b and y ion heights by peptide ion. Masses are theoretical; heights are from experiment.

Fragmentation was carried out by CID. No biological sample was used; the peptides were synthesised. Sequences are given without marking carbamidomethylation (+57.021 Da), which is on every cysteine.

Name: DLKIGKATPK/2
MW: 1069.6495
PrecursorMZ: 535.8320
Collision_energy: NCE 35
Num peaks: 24
229.118 1 b2
244.166 11 y2
264.163 1 b5 2+
301.187 1 y6 2+
328.211 1 b6 2+
345.213 4 y3
357.213 8 b3
363.729 1 b7 2+
414.253 4 b8 2+
416.250 3 y4
421.777 39 y8 2+
462.779 4 b9 2+
470.297 29 b4
478.319 100 y9 2+
527.319 83 b5
544.345 3 y5
601.367 51 y6
655.414 3 b6
714.451 65 y7
726.451 3 b7
827.499 16 b8
842.546 9 y8
924.551 2 b9
955.630 1 y9

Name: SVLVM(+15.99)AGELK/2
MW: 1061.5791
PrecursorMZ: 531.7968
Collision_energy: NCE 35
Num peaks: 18
187.108 17 b2
260.197 7 y2
300.192 19 b3
382.205 3 y7 2+
389.239 8 y3
399.260 12 b4
438.747 100 y8 2+
446.261 10 y4
488.281 2 y9 2+
517.298 22 y5
546.296 15 b5
617.333 7 b6
664.333 33 y6
674.354 4 b7
763.402 37 y7
803.397 7 b8
876.486 66 y8
916.481 11 b9

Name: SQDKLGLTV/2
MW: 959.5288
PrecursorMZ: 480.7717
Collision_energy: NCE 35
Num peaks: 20
216.098 34 b2
219.134 27 y2
230.114 1 b4 2+
315.166 1 b6 2+
315.713 1 y6 2+
331.125 8 b3
332.218 3 y3
373.226 1 y7 2+
389.239 2 y4
422.232 53 b8 2+
437.256 6 y8 2+
459.220 10 b4
502.324 7 y5
572.304 9 b5
629.325 5 b6
630.419 12 y6
742.409 47 b7
745.445 100 y7
843.457 14 b8
873.504 1 y8

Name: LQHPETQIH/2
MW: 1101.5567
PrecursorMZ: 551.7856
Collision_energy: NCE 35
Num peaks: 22
156.077 3 y1
242.150 8 b2
269.161 2 y2
303.156 1 b5 2+
314.158 1 y5 2+
362.685 7 y6 2+
379.209 49 b3
397.219 1 y3
417.709 1 b7 2+
431.214 100 y7 2+
474.251 1 b8 2+
476.262 1 b4
495.244 3 y8 2+
498.267 5 y4
605.304 2 b5
627.310 3 y5
706.352 7 b6
724.362 75 y6
834.410 4 b7
861.421 29 y7
947.495 23 b8
989.480 1 y8

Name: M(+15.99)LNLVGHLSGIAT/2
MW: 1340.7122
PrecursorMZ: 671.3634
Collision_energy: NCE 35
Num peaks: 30
191.103 1 y2
261.127 1 b2
304.187 1 y3
361.208 1 y4
375.170 1 b3
391.205 1 b7 2+
427.740 1 y9 2+
448.240 1 y5
488.254 4 b4
491.263 1 b9 2+
519.774 11 b10 2+
541.304 1 y11 2+
561.324 1 y6
576.316 83 b11 2+
587.322 6 b5
597.846 16 y12 2+
611.834 100 b12 2+
644.344 1 b6
698.383 1 y7
755.405 9 y8
781.403 1 b7
854.473 4 y9
894.487 4 b8
967.557 2 y10
981.519 8 b9
1038.540 13 b10
1081.600 2 y11
1151.624 37 b11
1194.684 1 y12
1222.661 1 b12

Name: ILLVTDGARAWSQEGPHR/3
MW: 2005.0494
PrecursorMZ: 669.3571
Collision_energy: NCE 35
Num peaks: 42
205.119 1 y3 2+
227.175 7 b2
233.630 1 y4 2+
298.151 3 y5 2+
312.178 2 y2
340.259 8 b3
362.180 1 y6 2+
405.696 2 y7 2+
409.231 7 y3
439.328 3 b4
466.252 5 y4
470.285 3 b9 2+
498.736 3 y8 2+
505.803 3 b10 2+
534.255 2 y9 2+
595.295 11 y5
612.305 6 y10 2+
642.359 9 b12 2+
647.824 12 y11 2+
655.403 8 b6
676.334 6 y12 2+
706.388 2 b13 2+
712.424 1 b7
723.353 3 y6
733.848 6 y13 2+
783.461 1 b8
784.372 45 y14 2+
799.420 2 b15 2+
810.385 5 y7
833.906 44 y15 2+
890.448 100 y16 2+
916.476 8 b17 2+
939.562 3 b9
946.990 9 y17 2+
996.465 1 y8
1010.599 3 b10
1067.502 1 y9
1196.679 1 b11
1223.603 1 y10
1283.711 1 b12
1294.640 1 y11
1540.812 1 b14

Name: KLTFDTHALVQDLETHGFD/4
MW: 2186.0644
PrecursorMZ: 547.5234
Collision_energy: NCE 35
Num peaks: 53
172.121 1 b3 2+
238.100 1 y4 2+
242.186 1 b2
281.113 1 y2
288.624 1 y5 2+
303.168 1 b5 2+
305.496 1 b8 3+
338.135 1 y3
343.191 1 b9 3+
343.234 1 b3
353.146 2 y6 2+
353.692 1 b6 2+
376.213 1 b10 3+
409.688 4 y7 2+
418.900 6 b11 3+
422.222 1 b7 2+
457.740 14 b8 2+
467.201 2 y8 2+
475.194 1 y4
490.302 1 b4
494.572 1 y13 3+
514.282 5 b9 2+
563.816 12 b10 2+
566.597 1 y15 3+
571.633 1 b15 3+
576.241 11 y5
580.765 1 y10 2+
605.329 2 b5
615.620 1 y16 3+
617.320 3 b16 3+
627.846 7 b11 2+
649.302 1 y17 3+
685.350 100 b18 3+
685.359 100 b12 2+
686.997 8 y18 3+
705.284 29 y6
706.377 11 b6
741.901 10 b13 2+
806.422 1 b14 2+
818.368 2 y7
843.436 1 b7
849.392 1 y15 2+
856.946 1 b15 2+
914.473 1 b8
925.476 1 b16 2+
933.395 2 y8
953.987 2 b17 2+
973.450 1 y17 2+
1027.521 1 b18 2+
1027.557 1 b9
1061.453 1 y9
1126.625 1 b10
1160.522 1 y10